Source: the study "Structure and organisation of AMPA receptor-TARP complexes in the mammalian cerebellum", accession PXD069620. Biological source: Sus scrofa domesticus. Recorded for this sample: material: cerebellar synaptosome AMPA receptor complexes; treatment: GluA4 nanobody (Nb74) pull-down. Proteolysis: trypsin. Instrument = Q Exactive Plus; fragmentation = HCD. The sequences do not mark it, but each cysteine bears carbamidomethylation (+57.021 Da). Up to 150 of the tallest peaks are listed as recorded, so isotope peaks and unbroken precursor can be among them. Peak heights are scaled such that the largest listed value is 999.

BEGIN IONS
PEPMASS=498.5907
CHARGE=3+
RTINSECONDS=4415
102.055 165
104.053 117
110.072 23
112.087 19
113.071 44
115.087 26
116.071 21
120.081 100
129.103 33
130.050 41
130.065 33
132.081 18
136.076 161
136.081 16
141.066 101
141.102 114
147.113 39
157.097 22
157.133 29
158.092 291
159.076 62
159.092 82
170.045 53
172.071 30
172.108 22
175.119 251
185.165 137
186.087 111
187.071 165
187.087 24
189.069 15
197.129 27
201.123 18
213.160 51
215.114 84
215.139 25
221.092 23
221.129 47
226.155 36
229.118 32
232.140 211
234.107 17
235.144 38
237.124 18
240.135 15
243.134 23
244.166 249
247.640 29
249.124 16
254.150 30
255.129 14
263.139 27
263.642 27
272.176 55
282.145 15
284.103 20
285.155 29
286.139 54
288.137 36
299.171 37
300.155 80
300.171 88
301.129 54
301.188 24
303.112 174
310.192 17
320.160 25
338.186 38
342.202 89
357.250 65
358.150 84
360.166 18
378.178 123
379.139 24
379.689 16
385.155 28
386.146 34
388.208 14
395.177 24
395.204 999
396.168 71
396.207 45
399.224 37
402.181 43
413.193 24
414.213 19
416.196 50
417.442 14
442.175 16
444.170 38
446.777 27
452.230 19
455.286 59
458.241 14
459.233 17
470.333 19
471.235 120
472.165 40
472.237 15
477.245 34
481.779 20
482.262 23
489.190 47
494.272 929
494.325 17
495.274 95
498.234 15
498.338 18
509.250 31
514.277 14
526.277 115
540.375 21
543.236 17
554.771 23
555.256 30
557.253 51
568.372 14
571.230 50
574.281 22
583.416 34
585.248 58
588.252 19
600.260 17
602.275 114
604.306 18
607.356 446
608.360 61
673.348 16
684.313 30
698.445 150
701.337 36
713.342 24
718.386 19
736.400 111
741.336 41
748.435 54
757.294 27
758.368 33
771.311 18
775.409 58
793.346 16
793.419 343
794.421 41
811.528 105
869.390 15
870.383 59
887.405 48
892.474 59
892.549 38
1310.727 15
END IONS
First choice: IWNGMVGELVYGR - 0.99
Mods: none
Molecular formula: C68H104N18O18S
Matched intensity: 68%
Backbone bonds with an ion: 11 of 12
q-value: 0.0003
Order taken from the database: I1-W2
Identified fragments: 175.119 = y1+ | 232.140 = y2+ | 395.204 = y3+ | 494.272 = y4+ | 247.640 = y4++ | 607.356 = y5+ | 736.400 = y6+ | 793.419 = y7+ | 300.171 = b2+ | 414.213 = b3+ | 471.235 = b4+ | 602.275 = b5+ | 701.337 = b6+ | 758.368 = b7+ | 887.405 = b8+ | 158.092 = y1-NH3+ | 215.114 = y2-NH3+ | 378.178 = y3-NH3+ | 477.245 = y4-NH3+ | 718.386 = y6-H2O+ | 775.409 = y7-H2O+ | 388.208 = y7-H2O++ | 585.248 = b5-NH3+ | 684.313 = b6-NH3+ | 741.336 = b7-NH3+ | 869.390 = b8-H2O+ | 870.383 = b8-NH3+ | 272.176 = a2+ | 574.281 = a5+ | 673.348 = a6+ | 129.103 = int VG-CO | 157.097 = int VG | 159.076 = int GE-CO | 172.071 = int NG | 185.165 = int LV-CO | 187.071 = int GE | 189.069 = int GM | 213.160 = int LV | 215.139 = int EL-CO | 221.092 = int YG | 235.144 = int VY-CO | 243.134 = int EL | 263.139 = int VY | 282.145 = int GEL-H2O | 286.139 = int VGE | 288.137 = int GMV | 300.155 = int GEL | 301.129 = int WN | 303.112 = int NGM | 320.160 = int VYG | 342.202 = int ELV | 358.150 = int WNG | 399.224 = int VGEL | 402.181 = int NGMV | 489.190 = int WNGM | 102.055 = immonium E | 104.053 = immonium M | 112.087 = immonium R-NH3 | 136.076 = immonium Y | 159.092 = immonium W | 396.207 = y3+ 13C | 472.237 = b4+ 13C | 495.274 = y4+ 13C | 608.360 = y5+ 13C | 794.421 = y7+ 13C